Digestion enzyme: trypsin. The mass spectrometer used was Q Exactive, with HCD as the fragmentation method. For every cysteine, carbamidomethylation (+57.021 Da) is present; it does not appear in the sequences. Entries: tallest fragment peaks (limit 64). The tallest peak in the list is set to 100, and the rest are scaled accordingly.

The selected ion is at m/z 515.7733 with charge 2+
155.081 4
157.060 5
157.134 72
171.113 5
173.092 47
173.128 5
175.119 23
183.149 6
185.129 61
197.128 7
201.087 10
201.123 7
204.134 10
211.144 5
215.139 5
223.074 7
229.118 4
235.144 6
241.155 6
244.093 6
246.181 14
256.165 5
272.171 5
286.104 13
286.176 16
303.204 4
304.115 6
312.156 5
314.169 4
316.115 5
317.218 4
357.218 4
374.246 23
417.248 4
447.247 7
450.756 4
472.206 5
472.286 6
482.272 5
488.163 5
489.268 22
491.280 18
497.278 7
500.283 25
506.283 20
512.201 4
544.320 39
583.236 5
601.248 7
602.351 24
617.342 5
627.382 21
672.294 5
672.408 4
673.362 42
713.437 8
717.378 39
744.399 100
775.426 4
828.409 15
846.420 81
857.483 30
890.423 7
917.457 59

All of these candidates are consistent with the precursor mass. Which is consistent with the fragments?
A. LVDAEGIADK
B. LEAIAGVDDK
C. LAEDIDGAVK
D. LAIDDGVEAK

Option C: LAEDIDGAVK. b and y ions matched: 1 for A, 3 for B, 9 for C and 3 for D.

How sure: 99%
Peak identities: y2 246.18, y3 317.22, y5 489.27, y6 602.35, y7 717.38, y8 846.42, y9 917.46, b2 185.13, b3 314.17, y8-18 828.41, a2 157.13, a3 286.18, internal AV 171.11, internal AE-28 173.09, internal AE 201.09, internal DI-28 201.12, internal DI 229.12, internal DGA 244.09, internal AED 316.12